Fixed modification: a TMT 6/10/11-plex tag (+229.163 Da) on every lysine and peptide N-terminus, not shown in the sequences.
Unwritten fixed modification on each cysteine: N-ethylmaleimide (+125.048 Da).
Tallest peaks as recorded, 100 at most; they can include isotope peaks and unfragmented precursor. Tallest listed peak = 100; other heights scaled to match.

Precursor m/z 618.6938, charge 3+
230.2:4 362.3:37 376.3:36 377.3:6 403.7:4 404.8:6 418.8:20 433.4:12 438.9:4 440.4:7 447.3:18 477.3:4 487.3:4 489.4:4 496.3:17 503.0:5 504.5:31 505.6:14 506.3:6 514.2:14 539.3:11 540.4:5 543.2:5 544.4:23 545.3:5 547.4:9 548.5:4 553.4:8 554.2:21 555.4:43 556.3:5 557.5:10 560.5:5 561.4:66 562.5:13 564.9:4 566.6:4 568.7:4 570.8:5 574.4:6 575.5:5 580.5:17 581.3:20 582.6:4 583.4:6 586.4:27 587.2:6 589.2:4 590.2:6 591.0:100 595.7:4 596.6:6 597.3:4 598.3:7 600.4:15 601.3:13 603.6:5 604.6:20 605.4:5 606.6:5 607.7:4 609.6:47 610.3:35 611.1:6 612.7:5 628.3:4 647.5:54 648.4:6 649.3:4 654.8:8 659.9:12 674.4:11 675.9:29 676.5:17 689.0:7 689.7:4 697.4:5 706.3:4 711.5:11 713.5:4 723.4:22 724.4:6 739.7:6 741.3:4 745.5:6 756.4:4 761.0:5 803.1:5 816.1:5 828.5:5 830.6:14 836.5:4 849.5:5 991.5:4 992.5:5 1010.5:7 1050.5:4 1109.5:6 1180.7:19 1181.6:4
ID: LYCIYVAIGQK (highly likely)
Precursor error: +3.7 ppm
Explained intensity: 39%
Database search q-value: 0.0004
Source protein: ATP synthase F(1) complex subunit alpha, mitochondrial (Atp5f1a, Q03265)
Position in protein: 242-252
Taxon: Mus musculus
Measured neutral mass: 1853.060 Da
Identified fragments: b(7)^2+ = 591.0; y(3) = 561.4; b(8)^2+ = 647.5; b(6)^2+ = 555.4; y(1) = 376.3; y(2) or y(7)^2+ = 504.5; b(9)^2+ = 675.9; y(3)-17 = 544.4; b(7) = 1180.7; y(3) 13C = 562.5; y(4) = 674.4; b(5) = 1010.5; y(1) 13C = 377.3; y(5) = 745.5; b(6) = 1109.5; y(3)-17 13C = 545.3; y(10)^2+ = 756.4; b(7) 13C = 1181.6

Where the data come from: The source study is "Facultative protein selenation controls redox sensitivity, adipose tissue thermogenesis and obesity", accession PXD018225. The sample derives from Mus musculus. Digest: trypsin. Instrument used: LTQ Orbitrap Velos. Fragmentation used: CID. Fragment tolerance: 0.5 m/z.